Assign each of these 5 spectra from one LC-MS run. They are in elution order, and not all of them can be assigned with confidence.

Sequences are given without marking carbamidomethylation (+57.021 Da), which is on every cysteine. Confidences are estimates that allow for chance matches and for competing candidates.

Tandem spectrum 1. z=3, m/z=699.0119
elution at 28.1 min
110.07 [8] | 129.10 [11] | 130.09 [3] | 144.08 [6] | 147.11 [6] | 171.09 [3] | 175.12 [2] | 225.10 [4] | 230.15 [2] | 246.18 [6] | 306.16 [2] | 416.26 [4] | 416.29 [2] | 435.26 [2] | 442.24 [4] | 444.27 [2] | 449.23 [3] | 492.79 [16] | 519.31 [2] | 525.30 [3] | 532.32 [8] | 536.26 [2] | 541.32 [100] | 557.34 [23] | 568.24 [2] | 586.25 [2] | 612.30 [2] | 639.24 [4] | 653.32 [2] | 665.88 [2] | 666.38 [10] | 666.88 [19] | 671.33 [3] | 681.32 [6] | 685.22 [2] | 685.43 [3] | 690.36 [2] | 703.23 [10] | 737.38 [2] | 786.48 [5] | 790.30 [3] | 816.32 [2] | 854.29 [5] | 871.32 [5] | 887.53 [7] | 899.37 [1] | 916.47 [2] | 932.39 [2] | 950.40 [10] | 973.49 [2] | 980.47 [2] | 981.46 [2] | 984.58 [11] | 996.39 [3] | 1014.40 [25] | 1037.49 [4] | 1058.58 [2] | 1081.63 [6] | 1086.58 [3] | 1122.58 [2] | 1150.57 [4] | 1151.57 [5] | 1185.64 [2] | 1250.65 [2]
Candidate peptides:
1. (+27.99)-WLHSMTDDPPTTKPLTAR (very weak, 35%)
Measured neutral mass: 2094.014 Da
Peak assignments: 541.32 [y10++], 1014.40 [b8], 557.34 [y5], 492.79 [y9++], 984.58 [y9], 110.07 [H immonium], 532.32 [y10-H2O++], 887.53 [y8], 1081.63 [y10], 786.48 [y7], 225.10 [int. HS], 685.43 [y6], 525.30 [int. PPTTK], 996.39 [b8-H2O], 175.12 [y1], 435.26 [y8-H2O++], 230.15 [int. TK], 444.27 [y8++], 899.37 [b7]

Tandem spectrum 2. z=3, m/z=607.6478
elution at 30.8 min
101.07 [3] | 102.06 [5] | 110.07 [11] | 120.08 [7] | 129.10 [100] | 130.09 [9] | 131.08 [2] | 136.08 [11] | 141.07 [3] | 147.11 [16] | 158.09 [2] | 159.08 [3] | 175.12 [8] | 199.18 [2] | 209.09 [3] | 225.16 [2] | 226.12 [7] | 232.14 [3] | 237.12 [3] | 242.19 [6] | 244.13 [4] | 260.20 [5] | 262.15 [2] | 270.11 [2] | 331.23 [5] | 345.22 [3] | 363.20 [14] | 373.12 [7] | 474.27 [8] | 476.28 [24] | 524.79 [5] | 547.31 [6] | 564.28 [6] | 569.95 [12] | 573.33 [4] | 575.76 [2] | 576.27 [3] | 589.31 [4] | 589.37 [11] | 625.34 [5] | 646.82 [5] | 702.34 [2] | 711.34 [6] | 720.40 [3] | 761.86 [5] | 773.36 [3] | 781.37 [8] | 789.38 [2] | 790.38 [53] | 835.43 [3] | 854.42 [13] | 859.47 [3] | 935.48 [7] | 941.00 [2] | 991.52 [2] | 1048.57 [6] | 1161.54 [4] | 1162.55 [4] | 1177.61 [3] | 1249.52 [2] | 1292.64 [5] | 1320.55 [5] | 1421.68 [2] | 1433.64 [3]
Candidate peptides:
1. LKGTEDELD(-18.01)KYSEALK (strong, 85%)
Modifications: dehydration on D9 | Elemental formula: C80H129N19O29 | Theoretical neutral mass: 1819.9204 Da | Precursor mass error: +0.7 ppm | Backbone bonds with an ion: 12 of 15 | Measured neutral mass: 1819.922 Da
Peak assignments: 129.10 [y1-H2O], 790.38 [y14++], 147.11 [y1], 854.42 [y15++], 569.95 [y15+++], 136.08 [Y immonium], 130.09 [y1-NH3], 781.37 [b14++], 935.48 [y8], 1048.57 [y9], 547.31 [y5], 711.34 [y12++], 242.19 [b2], 1292.64 [y11], 331.23 [y3], 646.82 [y11++], 102.06 [E immonium], 260.20 [y2], 524.79 [y9++], 761.86 [y13++], 589.31 [y10++], 1177.61 [y10], 773.36 [b7], 702.34 [y12-H2O++], 225.16 [b2-NH3], 1421.68 [y12]

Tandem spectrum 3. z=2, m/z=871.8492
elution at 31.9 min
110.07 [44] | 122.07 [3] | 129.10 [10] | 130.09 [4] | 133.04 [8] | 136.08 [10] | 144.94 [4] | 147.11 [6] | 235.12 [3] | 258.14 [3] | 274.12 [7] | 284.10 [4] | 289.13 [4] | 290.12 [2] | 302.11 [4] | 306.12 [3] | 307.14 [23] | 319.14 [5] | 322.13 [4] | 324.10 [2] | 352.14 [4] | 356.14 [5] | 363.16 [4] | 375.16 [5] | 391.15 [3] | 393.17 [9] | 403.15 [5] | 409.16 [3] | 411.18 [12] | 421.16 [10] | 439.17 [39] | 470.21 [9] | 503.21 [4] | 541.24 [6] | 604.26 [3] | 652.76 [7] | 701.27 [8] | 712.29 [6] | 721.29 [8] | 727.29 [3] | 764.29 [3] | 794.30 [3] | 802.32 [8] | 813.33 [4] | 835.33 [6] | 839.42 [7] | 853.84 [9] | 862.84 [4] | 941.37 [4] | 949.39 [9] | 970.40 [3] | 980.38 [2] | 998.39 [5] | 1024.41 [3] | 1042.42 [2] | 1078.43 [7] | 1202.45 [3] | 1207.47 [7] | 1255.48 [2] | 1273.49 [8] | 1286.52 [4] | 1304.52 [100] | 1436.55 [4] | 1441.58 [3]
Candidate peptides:
1. (+27.99)-SWHPEEFTCAYCK (moderate, 80%)
Measured neutral mass: 1741.684 Da
Peak assignments: 1304.52 [y10], 110.07 [H immonium], 439.17 [b3], 307.14 [y2], 411.18 [a3], 136.08 [Y immonium], 129.10 [y1-H2O], 421.16 [b3-H2O], 470.21 [y3], 949.39 [y7], 701.27 [y5], 802.32 [y6], 721.29 [y11++], 133.04 [C(cam) immonium], 1273.49 [b10], 1078.43 [y8], 1207.47 [y9], 652.76 [y10++], 274.12 [a2], 712.29 [y11-H2O++], 147.11 [y1], 541.24 [y4], 356.14 [int. PEE], 302.11 [b2], 130.09 [y1-NH3], 503.21 [int. PEEF], 862.84 [p-H2O++], 1436.55 [b11], 289.13 [y2-H2O], 284.10 [b2-H2O], 941.37 [b7], 1286.52 [y10-H2O], 794.30 [b6], 1202.45 [b9], 764.29 [int. PEEFTC], 1441.58 [y11], 235.12 [int. HP], 604.26 [int. PEEFT], 1024.41 [b8-H2O], 290.12 [y2-NH3], 1255.48 [b10-H2O], 1042.42 [b8], 324.10 [int. YC]

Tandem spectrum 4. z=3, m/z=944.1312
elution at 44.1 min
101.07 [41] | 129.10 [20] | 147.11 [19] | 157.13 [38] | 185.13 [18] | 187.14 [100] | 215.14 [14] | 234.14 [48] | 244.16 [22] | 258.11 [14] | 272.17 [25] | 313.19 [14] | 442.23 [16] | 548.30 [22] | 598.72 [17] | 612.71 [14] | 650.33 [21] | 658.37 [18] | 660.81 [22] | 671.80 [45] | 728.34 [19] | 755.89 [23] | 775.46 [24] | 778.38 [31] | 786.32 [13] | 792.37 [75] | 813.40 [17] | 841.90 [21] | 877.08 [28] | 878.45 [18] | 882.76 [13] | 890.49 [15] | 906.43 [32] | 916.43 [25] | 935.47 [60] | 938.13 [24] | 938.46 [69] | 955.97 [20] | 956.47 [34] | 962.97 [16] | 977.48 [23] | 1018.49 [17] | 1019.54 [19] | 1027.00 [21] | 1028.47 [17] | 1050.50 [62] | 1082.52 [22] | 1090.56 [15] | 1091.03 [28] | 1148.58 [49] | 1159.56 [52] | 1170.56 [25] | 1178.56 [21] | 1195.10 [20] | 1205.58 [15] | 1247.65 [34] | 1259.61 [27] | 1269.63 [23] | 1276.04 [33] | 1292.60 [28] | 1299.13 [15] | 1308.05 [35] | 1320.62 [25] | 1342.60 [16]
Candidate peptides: not identified
Measured neutral mass: 2829.372 Da

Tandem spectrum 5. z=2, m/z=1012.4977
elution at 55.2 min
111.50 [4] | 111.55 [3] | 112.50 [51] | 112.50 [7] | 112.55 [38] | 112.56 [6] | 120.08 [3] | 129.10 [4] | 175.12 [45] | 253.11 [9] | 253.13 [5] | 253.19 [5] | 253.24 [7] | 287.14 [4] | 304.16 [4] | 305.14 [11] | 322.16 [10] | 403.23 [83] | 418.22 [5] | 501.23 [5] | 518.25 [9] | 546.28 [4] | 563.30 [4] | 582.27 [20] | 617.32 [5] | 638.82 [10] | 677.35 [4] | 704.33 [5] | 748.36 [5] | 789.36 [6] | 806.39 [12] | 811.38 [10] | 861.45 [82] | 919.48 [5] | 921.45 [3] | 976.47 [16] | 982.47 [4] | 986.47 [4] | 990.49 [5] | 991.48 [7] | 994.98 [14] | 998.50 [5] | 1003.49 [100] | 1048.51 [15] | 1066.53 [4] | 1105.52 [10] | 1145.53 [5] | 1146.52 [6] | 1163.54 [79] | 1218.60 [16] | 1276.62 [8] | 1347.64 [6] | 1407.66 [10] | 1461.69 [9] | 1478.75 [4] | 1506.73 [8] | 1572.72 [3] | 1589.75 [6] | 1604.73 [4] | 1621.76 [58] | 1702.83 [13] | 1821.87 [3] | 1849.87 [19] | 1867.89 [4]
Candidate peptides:
1. (+27.99)-HRLQNEIEDLMVDVER (moderate, 65%)
Measured neutral mass: 2022.981 Da
Peak assignments: 1003.49 [p-H2O++], 403.23 [y3], 861.45 [y7], 1163.54 [b9], 1621.76 [b13], 175.12 [y1], 582.27 [b9++], 1849.87 [b15], 1218.60 [y10], 976.47 [y8], 1048.51 [b8], 1702.83 [y14], 806.39 [b6], 305.14 [b2-NH3], 811.38 [b13++], 1407.66 [b11], 638.82 [b10++], 322.16 [b2], 1105.52 [y9], 1461.69 [y12], 518.25 [y4], 1506.73 [b12], 1276.62 [b10], 1589.75 [y13], 1146.52 [b9-NH3], 1347.64 [y11], 789.36 [b6-NH3], 418.22 [b3-NH3], 748.36 [y6], 1145.53 [b9-H2O], 919.48 [b7], 704.33 [b11++], 617.32 [y5], 501.23 [y4-NH3], 287.14 [y2-NH3], 1604.73 [b13-NH3], 677.35 [b5], 304.16 [y2], 546.28 [b4-NH3], 1478.75 [a12], 563.30 [b4], 1572.72 [y13-NH3], 1821.87 [a15], 921.45 [y15-NH3++]

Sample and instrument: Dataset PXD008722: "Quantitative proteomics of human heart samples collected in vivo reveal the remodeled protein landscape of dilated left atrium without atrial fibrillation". Sampled organism(s): Homo sapiens. Conditions of this sample: material: right atrium biopsy; clinical group: mitral valve regurgitation; fraction: 2. The proteins were cleaved with trypsin. The spectra come from Q Exactive, and fragmentation was by HCD.